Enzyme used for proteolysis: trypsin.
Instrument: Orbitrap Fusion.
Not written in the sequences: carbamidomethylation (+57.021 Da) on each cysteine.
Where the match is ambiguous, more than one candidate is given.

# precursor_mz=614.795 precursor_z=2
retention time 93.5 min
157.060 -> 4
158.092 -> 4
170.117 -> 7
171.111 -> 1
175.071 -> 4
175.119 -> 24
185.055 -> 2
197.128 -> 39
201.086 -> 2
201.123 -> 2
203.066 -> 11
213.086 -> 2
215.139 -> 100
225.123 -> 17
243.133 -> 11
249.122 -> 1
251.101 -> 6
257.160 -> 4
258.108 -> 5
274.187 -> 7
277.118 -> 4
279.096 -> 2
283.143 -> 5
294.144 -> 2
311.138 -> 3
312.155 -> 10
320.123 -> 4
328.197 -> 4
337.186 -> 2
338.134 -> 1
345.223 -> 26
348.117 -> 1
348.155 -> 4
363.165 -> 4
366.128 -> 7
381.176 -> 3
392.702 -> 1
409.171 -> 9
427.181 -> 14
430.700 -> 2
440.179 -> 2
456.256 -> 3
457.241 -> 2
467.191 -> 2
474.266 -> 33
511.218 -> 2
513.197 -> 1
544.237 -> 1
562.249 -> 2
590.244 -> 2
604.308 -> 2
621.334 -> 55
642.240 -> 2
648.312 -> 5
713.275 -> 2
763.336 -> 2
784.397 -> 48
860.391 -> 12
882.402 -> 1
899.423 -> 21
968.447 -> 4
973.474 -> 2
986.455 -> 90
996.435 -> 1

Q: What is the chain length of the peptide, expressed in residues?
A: The peptide has 10 residues.

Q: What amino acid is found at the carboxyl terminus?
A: Arginine (R)

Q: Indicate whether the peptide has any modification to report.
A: No, nothing to report.

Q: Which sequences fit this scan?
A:
#1 EISDYFEAVR 0.99

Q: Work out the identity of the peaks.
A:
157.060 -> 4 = ?
158.092 -> 4 = y1-NH3
170.117 -> 7 = ?
171.111 -> 1 = AV internal
175.071 -> 4 = SD-CO internal
175.119 -> 24 = y1
185.055 -> 2 = SD-H2O internal
197.128 -> 39 = ?
201.086 -> 2 = EA internal
201.123 -> 2 = IS internal
203.066 -> 11 = SD internal
213.086 -> 2 = ?
215.139 -> 100 = a2
225.123 -> 17 = b2-H2O
243.133 -> 11 = b2
249.122 -> 1 = FE-CO internal
251.101 -> 6 = DY-CO internal
257.160 -> 4 = y2-NH3
258.108 -> 5 = ?
274.187 -> 7 = y2
277.118 -> 4 = FE internal
279.096 -> 2 = DY internal
283.143 -> 5 = YF-CO internal
294.144 -> 2 = ?
311.138 -> 3 = YF internal
312.155 -> 10 = b3-H2O
320.123 -> 4 = ?
328.197 -> 4 = y3-NH3
337.186 -> 2 = ?
338.134 -> 1 = ?
345.223 -> 26 = y3
348.117 -> 1 = SDY-H2O internal
348.155 -> 4 = FEA internal
363.165 -> 4 = ?
366.128 -> 7 = SDY internal
381.176 -> 3 = ?
392.702 -> 1 = y6^2+
409.171 -> 9 = ?
427.181 -> 14 = b4-H2O
430.700 -> 2 = ?
440.179 -> 2 = YFE internal
456.256 -> 3 = y4-H2O
457.241 -> 2 = y4-NH3
467.191 -> 2 = ?
474.266 -> 33 = y4
511.218 -> 2 = YFEA internal
513.197 -> 1 = SDYF internal
544.237 -> 1 = ?
562.249 -> 2 = ?
590.244 -> 2 = b5-H2O
604.308 -> 2 = y5-NH3
621.334 -> 55 = y5
642.240 -> 2 = ?
648.312 -> 5 = ?
713.275 -> 2 = ?
763.336 -> 2 = ?
784.397 -> 48 = y6
860.391 -> 12 = ?
882.402 -> 1 = y7-NH3
899.423 -> 21 = y7
968.447 -> 4 = y8-H2O
973.474 -> 2 = ?
986.455 -> 90 = y8
996.435 -> 1 = ?

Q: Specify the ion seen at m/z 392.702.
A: m/z 392.702 corresponds to y6^2+, i.e. the last 6 residues (YFEAVR), charge 2+.

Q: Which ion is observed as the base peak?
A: m/z 215.139 = a2; the first 2 residues (EI), charge 1+, minus CO.

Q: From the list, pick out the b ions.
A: b2.